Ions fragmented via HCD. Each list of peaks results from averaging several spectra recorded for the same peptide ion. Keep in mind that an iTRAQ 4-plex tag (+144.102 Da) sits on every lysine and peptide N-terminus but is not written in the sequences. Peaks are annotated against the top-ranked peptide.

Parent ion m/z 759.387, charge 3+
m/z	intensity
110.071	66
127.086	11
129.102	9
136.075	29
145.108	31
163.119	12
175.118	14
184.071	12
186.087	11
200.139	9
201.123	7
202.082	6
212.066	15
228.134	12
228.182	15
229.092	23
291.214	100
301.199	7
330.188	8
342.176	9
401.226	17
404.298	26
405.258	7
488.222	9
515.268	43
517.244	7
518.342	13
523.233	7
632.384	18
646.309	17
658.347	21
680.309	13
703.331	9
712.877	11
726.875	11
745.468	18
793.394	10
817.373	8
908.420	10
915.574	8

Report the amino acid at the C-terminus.
Lysine, K.

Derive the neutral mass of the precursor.
First m/z − 1.00728, then × 3: 2275.139 Da.

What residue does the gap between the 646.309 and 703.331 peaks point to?
Spacing 57.022 -> glycine (G), residue mass 57.021.

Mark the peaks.
145.108 = tag ion, 186.087 = int(NA), 200.139 = int(LN-CO), 228.134 = int(LN), 229.092 = int(NN), 291.214 = y1, 330.188 = b2, 342.176 = int(LNN), 401.226 = b3, 404.298 = y2, 515.268 = b4, 518.342 = y3, 632.384 = y4, 646.309 = b5, 703.331 = b6, 745.468 = y5, 817.373 = b7, 915.574 = y7

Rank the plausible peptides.
ANANMGNNNMNAGILNNIK
Estimated confidence: 99%

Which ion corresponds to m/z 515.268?
Peak m/z 515.268 -> b4: the first 4 residues (ANAN), charge 1+.